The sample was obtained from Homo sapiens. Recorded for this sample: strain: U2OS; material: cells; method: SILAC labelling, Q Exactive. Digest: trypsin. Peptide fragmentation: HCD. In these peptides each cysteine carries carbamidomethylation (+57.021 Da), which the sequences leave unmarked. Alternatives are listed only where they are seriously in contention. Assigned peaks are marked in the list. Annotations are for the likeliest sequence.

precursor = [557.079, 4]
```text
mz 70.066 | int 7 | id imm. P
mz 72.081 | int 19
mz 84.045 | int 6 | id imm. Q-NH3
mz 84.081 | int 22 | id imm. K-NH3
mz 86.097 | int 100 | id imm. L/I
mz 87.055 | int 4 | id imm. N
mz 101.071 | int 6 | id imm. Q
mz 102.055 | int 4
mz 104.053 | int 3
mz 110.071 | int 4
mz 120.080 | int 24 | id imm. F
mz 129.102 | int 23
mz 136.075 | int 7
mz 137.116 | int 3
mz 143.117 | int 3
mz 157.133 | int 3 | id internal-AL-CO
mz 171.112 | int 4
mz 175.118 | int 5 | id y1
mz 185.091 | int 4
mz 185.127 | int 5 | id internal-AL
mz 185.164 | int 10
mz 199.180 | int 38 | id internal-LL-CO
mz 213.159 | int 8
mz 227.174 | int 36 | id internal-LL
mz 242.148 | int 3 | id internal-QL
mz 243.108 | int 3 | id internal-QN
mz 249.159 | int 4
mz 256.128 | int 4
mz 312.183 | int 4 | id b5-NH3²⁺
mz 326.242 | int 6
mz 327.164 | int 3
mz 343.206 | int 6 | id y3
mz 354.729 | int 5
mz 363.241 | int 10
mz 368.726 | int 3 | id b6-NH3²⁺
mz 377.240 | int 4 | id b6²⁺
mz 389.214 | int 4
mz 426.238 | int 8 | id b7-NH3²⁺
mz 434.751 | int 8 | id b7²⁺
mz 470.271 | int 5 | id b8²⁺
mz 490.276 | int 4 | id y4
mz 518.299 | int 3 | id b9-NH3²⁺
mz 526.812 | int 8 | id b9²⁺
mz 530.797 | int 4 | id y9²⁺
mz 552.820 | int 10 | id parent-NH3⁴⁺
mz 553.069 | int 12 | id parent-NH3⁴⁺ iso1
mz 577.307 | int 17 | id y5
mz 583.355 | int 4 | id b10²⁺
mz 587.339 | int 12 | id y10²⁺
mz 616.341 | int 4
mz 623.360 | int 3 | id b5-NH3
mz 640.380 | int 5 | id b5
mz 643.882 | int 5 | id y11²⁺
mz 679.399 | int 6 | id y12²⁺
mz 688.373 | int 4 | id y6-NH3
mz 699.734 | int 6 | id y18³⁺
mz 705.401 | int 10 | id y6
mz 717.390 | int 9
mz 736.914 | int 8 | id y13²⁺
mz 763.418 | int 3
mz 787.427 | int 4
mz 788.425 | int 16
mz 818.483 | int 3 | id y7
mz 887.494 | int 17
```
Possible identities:
1) KLRQNLDALLNQLKSFPAR 0.99
Chemical formula: C99H169N31O27; Monoisotopic mass: 2224.2804 Da; Matched intensity: 70%; Source protein: Cytoplasmic dynein 1 heavy chain 1 (DYNC1H1, Q14204); Measured neutral mass: 2224.287 Da; Order taken from the database: L2-N5, N11-Q12, P17-A18